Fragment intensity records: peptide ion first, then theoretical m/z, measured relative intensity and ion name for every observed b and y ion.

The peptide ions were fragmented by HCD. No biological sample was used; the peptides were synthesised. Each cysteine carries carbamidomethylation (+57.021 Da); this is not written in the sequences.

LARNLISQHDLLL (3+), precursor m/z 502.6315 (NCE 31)
132.102 26 = y1
245.186 4 = y2
284.682 2 = b5++
341.230 2 = b3
455.272 2 = b4
517.299 6 = b9++
568.357 12 = b5
574.812 100 = b10++
610.356 1 = y5
631.354 52 = b11++
681.441 5 = b6
687.896 9 = b12++
768.473 2 = b7
825.446 2 = y7
896.531 5 = b8

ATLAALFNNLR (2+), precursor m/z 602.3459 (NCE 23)
173.092 14 = b2
175.119 15 = y1
286.176 18 = b3
288.203 11 = y2
357.213 43 = b4
388.724 2 = y6++
402.246 11 = y3
424.243 4 = y7++
428.250 35 = b5
459.761 4 = y8++
516.289 60 = y4
541.334 23 = b6
566.827 3 = y10++
663.357 96 = y5
688.403 9 = b7
776.441 84 = y6
802.446 2 = b8
847.478 100 = y7
916.489 3 = b9
918.516 69 = y8
1029.573 4 = b10
1031.600 18 = y9

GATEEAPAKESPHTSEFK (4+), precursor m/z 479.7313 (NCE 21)
129.066 11 = b2
230.114 3 = b3
294.181 7 = y2
453.230 2 = y12+++
466.727 2 = y8++
476.909 5 = y13+++
519.923 10 = y14+++
536.251 3 = b11++
562.937 21 = y15+++
590.604 6 = b17+++
596.620 100 = y16+++
611.304 2 = y5
679.341 6 = y12++
714.859 3 = y13++
779.381 6 = y14++

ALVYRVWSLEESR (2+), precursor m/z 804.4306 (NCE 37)
175.119 40 = y1
185.128 67 = b2
262.151 100 = y2
284.197 30 = b3
391.194 27 = y3
520.236 7 = y4
603.361 23 = b5
633.320 10 = y5
662.836 3 = y10++
720.352 27 = y6
888.509 7 = b7
906.432 47 = y7
975.541 13 = b8
1005.500 40 = y8
1088.625 10 = b9
1217.668 27 = b10
1346.710 23 = b11
1433.742 3 = b12

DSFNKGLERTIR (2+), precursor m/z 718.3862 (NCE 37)
175.119 61 = y1
203.066 9 = b2
288.203 9 = y2
350.135 2 = b3
389.251 11 = y3
422.754 5 = y7++
464.178 2 = b4
486.801 14 = y8++
543.823 9 = y9++
545.352 9 = y4
617.357 9 = y10++
649.294 5 = b6
660.873 100 = y11++
844.500 11 = y7
1261.654 2 = b11

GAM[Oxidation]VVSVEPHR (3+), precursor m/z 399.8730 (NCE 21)
129.066 23 = b2
175.119 8 = y1
205.119 34 = y3++
269.640 4 = y4++
276.101 32 = b3
312.178 6 = y2
319.174 7 = y5++
362.690 29 = y6++
375.170 12 = b4
409.231 100 = y3
412.225 46 = y7++
461.759 25 = y8++
474.238 7 = b5
535.277 38 = y9++
538.273 33 = y4
561.270 9 = b6
637.342 15 = y5
660.339 2 = b7
724.374 58 = y6
823.442 19 = y7

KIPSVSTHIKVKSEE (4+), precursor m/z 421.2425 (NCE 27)
148.060 20 = y1
242.186 6 = b2
284.164 2 = b8+++
306.689 1 = b6++
339.239 2 = b3
357.213 1 = b7++
364.135 2 = y3
386.544 6 = y10+++
416.742 7 = y7++
426.271 26 = b4
480.928 13 = y13+++
485.272 15 = y8++
492.230 2 = y4
525.340 2 = b5
535.796 13 = y9++
579.312 100 = y10++
591.298 4 = y5
628.846 11 = y11++
672.362 5 = y12++
719.393 10 = y6
832.477 4 = y7

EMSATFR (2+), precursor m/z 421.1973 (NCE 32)
175.119 29 = y1
261.090 3 = b2
322.187 22 = y2
423.235 59 = y3
494.272 32 = y4
581.304 100 = y5
712.345 4 = y6

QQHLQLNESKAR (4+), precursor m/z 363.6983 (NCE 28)
175.119 45 = y1
187.629 6 = y3++
231.145 73 = y4++
246.156 100 = y2
295.666 17 = y5++
352.688 69 = y6++
374.251 46 = y3
394.183 4 = b3
399.223 23 = y10+++
409.230 65 = y7++
441.909 4 = y11+++
461.283 93 = y4
473.259 25 = y8++
507.267 38 = b4
529.801 7 = y9++
590.326 66 = y5
598.331 11 = y10++
704.369 46 = y6
817.453 13 = y7

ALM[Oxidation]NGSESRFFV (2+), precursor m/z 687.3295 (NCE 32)
118.086 6 = y1
185.128 32 = b2
265.155 16 = y2
332.164 22 = b3
412.223 2 = y3
446.207 3 = b4
481.722 6 = b9++
503.228 4 = b5
555.256 4 = b10++
568.324 9 = y4
590.260 2 = b6
595.269 6 = y10++
651.811 1 = y11++
655.356 42 = y5
784.399 27 = y6
871.431 34 = y7
928.452 65 = y8
962.436 7 = b9
1042.495 100 = y9
1109.504 9 = b10
1189.531 18 = y10

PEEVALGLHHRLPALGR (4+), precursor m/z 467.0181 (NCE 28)
175.119 4 = y1
227.103 26 = b2
257.161 4 = y5++
352.877 31 = y9+++
356.145 16 = b3
390.572 4 = y10+++
391.753 8 = y7++
409.579 11 = y11+++
416.262 3 = y4
447.274 15 = y12+++
451.586 3 = b12+++
455.214 8 = b4
460.283 80 = y8++
470.953 20 = y13+++
503.976 23 = y14+++
513.314 18 = y5
526.251 16 = b5
528.812 58 = y9++
546.990 21 = y15+++
585.354 13 = y10++
590.004 23 = y16+++
613.865 100 = y11++
626.398 4 = y6
670.407 50 = y12++
696.356 11 = b7
705.926 91 = y13++
755.460 22 = y14++

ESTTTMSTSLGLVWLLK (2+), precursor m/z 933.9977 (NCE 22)
147.113 23 = y1
260.197 24 = y2
318.130 2 = b3
373.281 33 = y3
419.177 10 = b4
520.225 13 = b5
559.360 78 = y4
651.265 19 = b6
658.429 29 = y5
738.297 12 = b7
771.513 18 = y6
775.437 4 = y14++
825.960 10 = y15++
828.534 98 = y7
839.345 5 = b8
941.618 35 = y8
1028.650 53 = y9
1039.461 11 = b10
1096.483 3 = b11
1129.698 47 = y10
1209.567 4 = b12
1216.730 100 = y11
1308.635 17 = b13
1347.771 46 = y12
1448.818 22 = y13